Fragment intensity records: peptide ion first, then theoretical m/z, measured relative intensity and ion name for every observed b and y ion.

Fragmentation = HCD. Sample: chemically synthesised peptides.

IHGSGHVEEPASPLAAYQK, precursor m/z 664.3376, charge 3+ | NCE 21
[251.150,43] "b_2"
[395.727,29] "y_7++"
[409.201,29] "b_8++"
[473.723,100] "b_9++"
[523.287,71] "y_10++"
[557.767,43] "b_11++"
[601.283,57] "b_12++"
[790.446,43] "y_7"
[870.931,86] "y_17++"
[877.478,29] "y_8"
[946.438,29] "b_9"
[1045.568,43] "y_10"

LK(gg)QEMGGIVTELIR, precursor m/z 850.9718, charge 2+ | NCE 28
[175.119,15] "y_1"
[288.203,8] "y_2"
[356.229,39] "b_2"
[401.287,9] "y_3"
[484.288,29] "b_3"
[530.330,7] "y_4"
[613.330,15] "b_4"
[631.377,22] "y_5"
[673.361,4] "y_12++"
[730.446,25] "y_6"
[744.371,18] "b_5"
[794.430,40] "y_13++"
[801.392,6] "b_6"
[843.530,7] "y_7"
[858.414,4] "b_7"
[900.551,18] "y_8"
[957.573,72] "y_9"
[971.498,9] "b_8"
[1070.566,8] "b_9"
[1088.613,50] "y_10"
[1171.614,3] "b_10"
[1217.656,46] "y_11"
[1300.657,3] "b_11"
[1345.714,100] "y_12"
[1413.741,2] "b_12"
[1526.825,5] "b_13"

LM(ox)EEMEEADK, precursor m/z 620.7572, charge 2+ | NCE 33
[147.113,16] "y_1"
[261.127,30] "b_2"
[262.140,19] "y_2"
[333.177,27] "y_3"
[390.169,6] "b_3"
[462.219,22] "y_4"
[519.212,5] "b_4"
[564.215,14] "y_9++"
[591.262,18] "y_5"
[722.303,33] "y_6"
[851.345,29] "y_7"
[980.388,100] "y_8"
[1127.423,15] "y_9"

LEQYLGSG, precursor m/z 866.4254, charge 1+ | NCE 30
[163.071,3] "y_2"
[220.093,6] "y_3"
[243.134,25] "b_2"
[333.177,7] "y_4"
[371.193,100] "b_3"
[496.240,8] "y_5"
[534.256,41] "b_4"
[624.299,4] "y_6"
[647.340,8] "b_5"
[704.361,3] "b_6"
[791.393,1] "b_7"